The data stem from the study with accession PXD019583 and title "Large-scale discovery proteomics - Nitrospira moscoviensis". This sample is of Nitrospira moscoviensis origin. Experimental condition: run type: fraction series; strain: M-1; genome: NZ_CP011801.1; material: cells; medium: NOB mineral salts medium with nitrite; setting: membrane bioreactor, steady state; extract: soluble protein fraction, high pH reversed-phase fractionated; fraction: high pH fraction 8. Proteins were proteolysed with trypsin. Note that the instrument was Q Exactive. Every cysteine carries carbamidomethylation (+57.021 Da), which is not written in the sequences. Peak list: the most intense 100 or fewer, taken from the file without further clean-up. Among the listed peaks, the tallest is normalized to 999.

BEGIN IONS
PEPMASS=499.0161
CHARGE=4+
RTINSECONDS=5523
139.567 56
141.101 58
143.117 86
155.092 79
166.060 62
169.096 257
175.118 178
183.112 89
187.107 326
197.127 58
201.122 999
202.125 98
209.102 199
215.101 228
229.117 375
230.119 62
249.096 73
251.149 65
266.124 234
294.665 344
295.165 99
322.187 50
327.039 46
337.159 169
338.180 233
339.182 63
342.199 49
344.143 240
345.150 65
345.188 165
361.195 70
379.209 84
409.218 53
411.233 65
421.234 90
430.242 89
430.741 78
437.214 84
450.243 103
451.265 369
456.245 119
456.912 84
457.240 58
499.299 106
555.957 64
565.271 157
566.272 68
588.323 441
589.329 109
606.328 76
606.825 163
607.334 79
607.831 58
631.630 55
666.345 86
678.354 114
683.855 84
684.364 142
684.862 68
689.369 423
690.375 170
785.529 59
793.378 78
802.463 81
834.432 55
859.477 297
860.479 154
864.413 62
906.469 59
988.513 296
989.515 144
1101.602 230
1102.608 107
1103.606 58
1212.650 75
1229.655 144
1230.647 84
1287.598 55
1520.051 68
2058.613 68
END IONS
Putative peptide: VDLDLAHQIEGLTHLYR (prob. 99%)
Calculated mass: 1992.0429 Da
Precursor mass error: -3.8 ppm
Explained intensity: 75%
Bonds covered: 13 of 16
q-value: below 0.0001
Species: Nitrospira moscoviensis
Observed mass: 1992.035 Da
Fragment ions: y1 = 175.118 | a2 = 187.107 | int DL-CO = 201.122 | int DL-CO iso1 = 202.125 | int AH = 209.102 | b2 = 215.101 | int DL = 229.117 | int DL iso1 = 230.119 | int HL = 251.149 | int HQ = 266.124 | y4++ = 294.665 | y4++ iso1 = 295.165 | int LAH = 322.187 | int AHQ = 337.159 | y2 = 338.180 | y2 iso1 = 339.182 | int LDL = 342.199 | int DLD = 344.143 | y5++ = 345.188 | int HQI = 379.209 | int GLTH = 409.218 | y7-H2O++ = 421.234 | y7++ = 430.242 | y7++ iso1 = 430.741 | int DLAH = 437.214 | int LAHQ = 450.243 | y3 = 451.265 | y11+++ = 456.245 | y14+++ = 555.957 | y4 = 588.323 | y4 iso1 = 589.329 | y10-H2O++ = 606.328 | y10-NH3++ = 606.825 | y11++ = 683.855 | y5 = 689.369 | y5 iso1 = 690.375 | y6 = 802.463 | y7 = 859.477 | y7 iso1 = 860.479 | y8 = 988.513 | y8 iso1 = 989.515 | y9 = 1101.602 | y9 iso1 = 1102.608 | y9 iso2 = 1103.606 | y10-NH3 = 1212.650 | y10 = 1229.655